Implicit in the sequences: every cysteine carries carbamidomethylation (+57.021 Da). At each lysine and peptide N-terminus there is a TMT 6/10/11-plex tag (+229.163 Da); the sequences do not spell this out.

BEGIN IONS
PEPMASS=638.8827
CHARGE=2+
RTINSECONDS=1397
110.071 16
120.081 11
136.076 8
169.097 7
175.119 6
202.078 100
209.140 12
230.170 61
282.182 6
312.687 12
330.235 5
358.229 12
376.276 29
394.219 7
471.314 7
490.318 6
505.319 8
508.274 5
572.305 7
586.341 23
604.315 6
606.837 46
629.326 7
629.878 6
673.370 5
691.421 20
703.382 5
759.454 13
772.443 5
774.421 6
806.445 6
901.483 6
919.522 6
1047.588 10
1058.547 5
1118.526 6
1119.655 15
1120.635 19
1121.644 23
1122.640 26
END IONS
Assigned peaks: 230.170 = cleaved tag, 330.235 = a2, 358.229 = b2, 376.276 = y1, 471.314 = b3, 505.319 = y2, 586.341 = b4, 629.878 = parent-H2O++, 673.370 = b5, 691.421 = y4, 772.443 = b6, 806.445 = y5, 901.483 = b7, 919.522 = y6
Possible peptides:
1) GALDSVEK - 90%
Error: +5.3 ppm; Share of listed intensity explained: 34%; Backbone bonds with an ion: 6 of 7; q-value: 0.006; Neutral mass: 1275.751 Da; Order taken from the database: G1-A2

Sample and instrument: The sample was prepared from Chryseobacterium sp. P567. Sample conditions: strain: WX1; material: cells; time: 24 h; medium: doxycycline degradation medium. The digest was prepared with trypsin. Measured on Orbitrap Exploris 480 (HCD).